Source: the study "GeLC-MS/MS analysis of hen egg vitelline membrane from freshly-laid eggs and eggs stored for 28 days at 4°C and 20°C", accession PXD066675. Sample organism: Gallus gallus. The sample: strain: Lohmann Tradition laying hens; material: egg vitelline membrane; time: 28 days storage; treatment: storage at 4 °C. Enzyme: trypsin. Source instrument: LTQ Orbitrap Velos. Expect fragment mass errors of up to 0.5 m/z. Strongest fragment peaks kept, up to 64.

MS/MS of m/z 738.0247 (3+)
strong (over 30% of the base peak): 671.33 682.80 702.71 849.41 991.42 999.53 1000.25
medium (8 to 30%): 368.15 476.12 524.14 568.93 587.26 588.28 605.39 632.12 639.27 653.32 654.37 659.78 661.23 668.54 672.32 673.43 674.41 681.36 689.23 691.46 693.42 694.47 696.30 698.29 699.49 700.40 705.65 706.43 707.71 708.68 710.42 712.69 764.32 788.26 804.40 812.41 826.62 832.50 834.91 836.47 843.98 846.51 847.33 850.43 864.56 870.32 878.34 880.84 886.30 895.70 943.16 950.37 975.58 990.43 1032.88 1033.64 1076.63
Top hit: TINFEKLTEWTNPNTM[+15.9949]EK
Est. probability: 99%
Modified residues: oxidation on M16
Formula: C97H150N24O33S
Precursor error: +0.2 ppm
Intensity explained: 30%
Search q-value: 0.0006
Peaks accounted for: 524.14 (y4); 568.93 (y9++); 587.26 (b5-H2O); 605.39 (b5); 632.12 (b10++); 682.80 (b11++); 804.40 (y13++); 846.51 (b7); 849.41 (y7); 850.43 (y7 isotope); 895.70 (b15++); 950.37 (y8); 999.53 (y16++); 1033.64 (b17++); 1076.63 (b9)